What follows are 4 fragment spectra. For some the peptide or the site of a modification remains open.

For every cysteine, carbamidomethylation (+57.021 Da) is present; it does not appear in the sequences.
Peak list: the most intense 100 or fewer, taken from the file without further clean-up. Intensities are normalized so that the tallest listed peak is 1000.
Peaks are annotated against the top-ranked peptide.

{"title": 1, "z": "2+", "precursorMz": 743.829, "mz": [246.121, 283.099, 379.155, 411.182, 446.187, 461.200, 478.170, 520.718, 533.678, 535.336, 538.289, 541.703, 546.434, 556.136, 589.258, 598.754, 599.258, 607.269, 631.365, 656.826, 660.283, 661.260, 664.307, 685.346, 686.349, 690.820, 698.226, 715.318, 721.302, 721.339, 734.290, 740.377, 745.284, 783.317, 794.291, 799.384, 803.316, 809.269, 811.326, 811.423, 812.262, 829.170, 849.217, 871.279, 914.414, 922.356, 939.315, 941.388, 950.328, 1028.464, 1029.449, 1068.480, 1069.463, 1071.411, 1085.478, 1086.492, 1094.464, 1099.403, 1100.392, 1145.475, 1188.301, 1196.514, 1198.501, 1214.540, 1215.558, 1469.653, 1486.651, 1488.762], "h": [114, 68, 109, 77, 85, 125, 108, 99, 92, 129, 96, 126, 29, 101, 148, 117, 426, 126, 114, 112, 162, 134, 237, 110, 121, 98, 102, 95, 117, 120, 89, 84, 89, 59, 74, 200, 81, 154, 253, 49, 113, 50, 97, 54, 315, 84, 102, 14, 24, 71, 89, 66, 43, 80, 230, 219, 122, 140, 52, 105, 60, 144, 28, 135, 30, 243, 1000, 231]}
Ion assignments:
1486.651 prec
914.414 y7
1085.478 y9
799.384 y6
1196.514 y10-17
1099.403 b9
607.269 y10(2+)
598.754 y10-17(2+)
685.346 y5
1071.411 a9
1028.464 y8
Hits:
* CLQGNN[+0.9840]NCHIQK (confidence 95%)
Backbone bonds with an ion: 7 of 11
Protein: Beta-defensin 40 (Defb40, Q70KL2)
Neutral mass: 1485.643 Da

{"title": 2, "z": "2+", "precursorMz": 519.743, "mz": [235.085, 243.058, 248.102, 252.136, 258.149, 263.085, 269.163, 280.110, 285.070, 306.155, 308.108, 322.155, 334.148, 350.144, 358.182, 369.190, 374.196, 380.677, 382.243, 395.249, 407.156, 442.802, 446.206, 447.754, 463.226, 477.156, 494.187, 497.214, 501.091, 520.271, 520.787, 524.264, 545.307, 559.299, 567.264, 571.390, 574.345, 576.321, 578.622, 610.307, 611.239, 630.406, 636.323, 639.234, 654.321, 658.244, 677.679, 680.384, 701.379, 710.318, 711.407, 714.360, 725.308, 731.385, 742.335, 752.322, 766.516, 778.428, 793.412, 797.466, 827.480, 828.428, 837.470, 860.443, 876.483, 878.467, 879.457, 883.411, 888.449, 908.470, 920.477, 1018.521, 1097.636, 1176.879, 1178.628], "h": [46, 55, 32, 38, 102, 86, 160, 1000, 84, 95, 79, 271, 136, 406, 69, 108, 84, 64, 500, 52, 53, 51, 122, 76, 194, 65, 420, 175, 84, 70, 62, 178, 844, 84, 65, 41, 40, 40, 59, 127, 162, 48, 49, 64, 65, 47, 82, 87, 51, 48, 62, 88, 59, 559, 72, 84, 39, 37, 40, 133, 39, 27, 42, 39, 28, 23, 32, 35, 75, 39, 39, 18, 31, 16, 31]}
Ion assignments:
280.110 a2
545.307 y4
731.385 y5
382.243 y3
494.187 b3
269.163 y2
610.307 int FWYL
752.322 b5-18
308.108 b2
639.234 b4-18
576.321 int WYLL
883.411 b6
878.467 y6
Hits:
* CFWYLLH (confidence 99%)
Backbone bonds with an ion: 6 of 6
Protein: Alpha-1-antitrypsin 1-6 (Serpina1f, Q9DCQ7)
Neutral mass: 1037.471 Da

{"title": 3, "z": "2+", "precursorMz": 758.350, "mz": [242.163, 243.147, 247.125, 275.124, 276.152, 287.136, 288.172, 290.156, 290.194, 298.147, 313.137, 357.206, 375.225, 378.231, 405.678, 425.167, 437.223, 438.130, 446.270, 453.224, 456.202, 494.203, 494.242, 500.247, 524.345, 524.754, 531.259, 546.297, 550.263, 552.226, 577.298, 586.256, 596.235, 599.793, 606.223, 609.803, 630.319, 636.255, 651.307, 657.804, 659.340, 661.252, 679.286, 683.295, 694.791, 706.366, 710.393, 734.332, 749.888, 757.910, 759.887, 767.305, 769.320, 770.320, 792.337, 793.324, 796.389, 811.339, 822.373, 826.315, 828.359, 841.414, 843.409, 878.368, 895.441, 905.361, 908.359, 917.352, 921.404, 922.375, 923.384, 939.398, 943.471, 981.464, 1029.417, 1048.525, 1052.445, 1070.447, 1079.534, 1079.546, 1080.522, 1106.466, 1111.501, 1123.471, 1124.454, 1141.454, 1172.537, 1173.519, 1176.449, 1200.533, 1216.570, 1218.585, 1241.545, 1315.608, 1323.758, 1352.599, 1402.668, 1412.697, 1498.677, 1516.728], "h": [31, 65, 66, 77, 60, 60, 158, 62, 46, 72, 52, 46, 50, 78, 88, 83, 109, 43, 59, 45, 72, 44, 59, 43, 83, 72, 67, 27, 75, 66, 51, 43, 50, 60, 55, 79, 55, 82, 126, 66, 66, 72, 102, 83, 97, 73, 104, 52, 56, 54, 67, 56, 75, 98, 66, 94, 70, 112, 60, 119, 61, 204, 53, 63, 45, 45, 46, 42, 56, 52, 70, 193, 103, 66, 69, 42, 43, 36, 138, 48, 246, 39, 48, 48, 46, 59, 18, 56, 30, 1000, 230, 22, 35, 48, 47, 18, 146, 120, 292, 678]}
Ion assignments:
1200.533 y10
939.398 b7
288.172 a2
811.339 b6
679.286 b5-17
793.324 b6-18
276.152 y2
1141.454 b9
921.404 b7-18
922.375 b7-17
577.298 y5
375.225 y3
1123.471 b9-18
1124.454 b9-17
453.224 b3
1052.445 b8-18
1070.447 b8
Hits:
* W[+15.9949]LHNEDQMAVEK (confidence 70%)
Neutral mass: 1514.685 Da

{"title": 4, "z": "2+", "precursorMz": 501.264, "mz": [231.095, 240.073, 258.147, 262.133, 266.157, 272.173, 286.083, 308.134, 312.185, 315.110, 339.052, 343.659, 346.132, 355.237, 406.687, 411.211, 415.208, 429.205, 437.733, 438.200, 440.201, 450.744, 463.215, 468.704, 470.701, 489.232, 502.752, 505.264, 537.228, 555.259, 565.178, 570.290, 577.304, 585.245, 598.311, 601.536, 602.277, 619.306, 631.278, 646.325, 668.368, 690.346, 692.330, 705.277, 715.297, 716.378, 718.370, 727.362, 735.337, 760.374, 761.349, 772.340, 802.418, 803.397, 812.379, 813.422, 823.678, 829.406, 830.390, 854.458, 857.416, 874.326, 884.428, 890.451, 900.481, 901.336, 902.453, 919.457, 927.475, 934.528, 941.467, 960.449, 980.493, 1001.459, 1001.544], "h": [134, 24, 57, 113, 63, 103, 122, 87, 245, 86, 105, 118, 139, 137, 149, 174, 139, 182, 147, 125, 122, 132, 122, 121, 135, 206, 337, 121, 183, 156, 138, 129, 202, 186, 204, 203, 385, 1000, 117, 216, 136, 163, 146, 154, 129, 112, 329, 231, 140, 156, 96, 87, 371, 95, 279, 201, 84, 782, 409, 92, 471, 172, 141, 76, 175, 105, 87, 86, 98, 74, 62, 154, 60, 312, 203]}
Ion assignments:
619.306 y5
602.277 y5-17
718.370 y6
727.362 b7
900.481 y8
450.744 y8(2+)
505.264 y4
258.147 y2-17
Hits:
* TVT[-18.0106]VNTEQK (confidence 75%)
* T[-18.0106]VTVNTEQK (confidence 10%)
The doubt is over which residue is modified.
Protein: Myosin light chain kinase, smooth muscle (Mylk, Q6PDN3)
Neutral mass: 1000.513 Da

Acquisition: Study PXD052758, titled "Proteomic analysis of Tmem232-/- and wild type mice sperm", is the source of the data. The material is from Mus musculus. Enzymatic digestion was performed using trypsin. Acquired on timsTOF Pro. Peaks come from MaxQuant's processed lists, in which most multiply charged fragments are given as 1+.